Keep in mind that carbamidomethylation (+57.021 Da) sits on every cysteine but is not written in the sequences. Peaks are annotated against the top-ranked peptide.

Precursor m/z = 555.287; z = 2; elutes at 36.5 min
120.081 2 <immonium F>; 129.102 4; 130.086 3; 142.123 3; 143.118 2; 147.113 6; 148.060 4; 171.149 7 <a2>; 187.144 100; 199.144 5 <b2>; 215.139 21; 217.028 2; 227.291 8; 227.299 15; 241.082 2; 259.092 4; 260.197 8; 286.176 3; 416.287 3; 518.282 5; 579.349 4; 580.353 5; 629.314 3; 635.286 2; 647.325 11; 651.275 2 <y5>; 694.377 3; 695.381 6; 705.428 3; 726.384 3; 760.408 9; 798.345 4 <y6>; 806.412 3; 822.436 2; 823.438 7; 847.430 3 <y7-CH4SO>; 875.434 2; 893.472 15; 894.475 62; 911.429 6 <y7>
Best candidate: VVLFEM[+15.9949]EAR
Match probability: 0.90
Mods: oxidation on M6 | Molecular formula: C49H80N12O15S | Share of listed intensity explained: 8% | Species: Homo sapiens
Probable co-eluting peptide: TIAQDYGVLK, charge 2, m/z 554.31; its peaks: y1 at 147.11; b2 at 215.14; y2 at 260.20; b3 at 286.18; y4 at 416.29; y5 at 579.35; y6 at 694.38; y7 at 822.44; y8 at 893.47

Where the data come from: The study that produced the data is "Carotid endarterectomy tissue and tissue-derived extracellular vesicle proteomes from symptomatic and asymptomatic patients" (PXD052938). The specimen is from Homo sapiens. Tissue was pulverised and extracted in RIPA buffer. EVs were isolated by collagenase digestion, size exclusion chromatography and density gradient ultracentrifugation. Digestion used the PreOmics iST kit (Lys-C/trypsin). Label-free LC-MS/MS was run on an Orbitrap Exploris 480. Peptides were produced with trypsin as the protease. Acquisition: HCD on Orbitrap Exploris 480.